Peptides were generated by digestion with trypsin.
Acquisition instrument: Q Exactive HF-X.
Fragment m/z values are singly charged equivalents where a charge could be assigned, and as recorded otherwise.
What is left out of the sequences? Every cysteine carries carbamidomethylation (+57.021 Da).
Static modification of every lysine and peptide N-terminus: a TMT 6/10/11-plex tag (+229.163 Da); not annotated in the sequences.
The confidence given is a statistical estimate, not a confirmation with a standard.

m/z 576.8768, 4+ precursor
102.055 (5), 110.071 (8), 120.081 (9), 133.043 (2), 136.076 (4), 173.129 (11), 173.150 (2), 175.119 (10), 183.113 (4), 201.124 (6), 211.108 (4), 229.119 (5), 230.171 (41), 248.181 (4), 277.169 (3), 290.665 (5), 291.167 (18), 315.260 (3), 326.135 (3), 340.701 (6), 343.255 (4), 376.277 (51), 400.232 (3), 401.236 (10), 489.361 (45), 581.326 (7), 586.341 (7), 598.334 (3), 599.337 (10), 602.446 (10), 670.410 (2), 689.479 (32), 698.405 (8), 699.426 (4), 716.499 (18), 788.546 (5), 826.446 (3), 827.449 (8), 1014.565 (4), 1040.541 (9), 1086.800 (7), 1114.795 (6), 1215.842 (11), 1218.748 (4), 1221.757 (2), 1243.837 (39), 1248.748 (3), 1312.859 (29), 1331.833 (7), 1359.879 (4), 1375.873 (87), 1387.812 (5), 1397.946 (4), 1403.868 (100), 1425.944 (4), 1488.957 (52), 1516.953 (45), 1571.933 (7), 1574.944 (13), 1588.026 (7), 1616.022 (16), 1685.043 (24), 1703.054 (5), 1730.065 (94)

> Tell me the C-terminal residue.
Lysine [K].

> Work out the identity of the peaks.
376.277 y1 +K, 489.361 y2 +L, 602.446 y3 +I, 689.479 y4 +S, 788.546 y5 +V, 1114.795 b4, 1243.837 b5 +E, 1403.868 b6 +C, 1516.953 b7 +L, 1616.022 b8 +V, 1703.054 b9 +S, 1685.043 b9-H2O, 1086.800 a4, 1215.842 a5, 1375.873 a6, 1488.957 a7, 1588.026 a8, 102.055 immonium E, 133.043 immonium C(cam), 230.171 whole tag

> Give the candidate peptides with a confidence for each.
KKGLECLVSILK (prob. 99%)

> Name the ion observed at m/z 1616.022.
m/z 1616.022 represents b8, namely the first 8 residues (KKGLECLV), charge 1+.

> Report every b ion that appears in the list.
b4, b5, b6, b7, b8 and b9.